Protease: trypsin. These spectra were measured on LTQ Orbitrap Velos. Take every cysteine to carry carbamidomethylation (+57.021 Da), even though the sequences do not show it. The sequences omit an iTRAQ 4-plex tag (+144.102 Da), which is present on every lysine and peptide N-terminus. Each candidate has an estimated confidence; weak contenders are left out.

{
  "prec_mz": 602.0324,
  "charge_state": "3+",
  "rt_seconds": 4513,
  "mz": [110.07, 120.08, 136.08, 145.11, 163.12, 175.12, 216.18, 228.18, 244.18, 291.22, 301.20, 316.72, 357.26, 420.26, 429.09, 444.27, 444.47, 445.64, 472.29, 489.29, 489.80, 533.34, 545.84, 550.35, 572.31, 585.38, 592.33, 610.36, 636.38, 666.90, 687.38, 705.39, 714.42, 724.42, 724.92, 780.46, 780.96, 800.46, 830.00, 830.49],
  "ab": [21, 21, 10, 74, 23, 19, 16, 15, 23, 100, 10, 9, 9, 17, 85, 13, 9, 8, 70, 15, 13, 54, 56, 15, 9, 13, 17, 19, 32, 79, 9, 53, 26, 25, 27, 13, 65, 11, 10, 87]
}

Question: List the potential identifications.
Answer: VLDLELKGDIEK
Probability: 0.99
Other candidates: n/a

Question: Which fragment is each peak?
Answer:
291.22	y1
666.90	y9^2+
145.11	tag ion
472.29	b3
780.96	y11^2+
545.84	y7^2+
533.34	y3
705.39	y5
636.38	b9^2+
724.92	y10^2+ iso1
714.42	b5
724.42	y10^2+
244.18	b1
610.36	y8^2+
420.26	y2
216.18	a1
489.29	y6^2+
550.35	b7^2+
489.80	y6^2+ iso1
585.38	b4
687.38	y5-H2O
357.26	b2

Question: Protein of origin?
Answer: Annexin A1 (ANXA1, P04083), residues 251 to 262.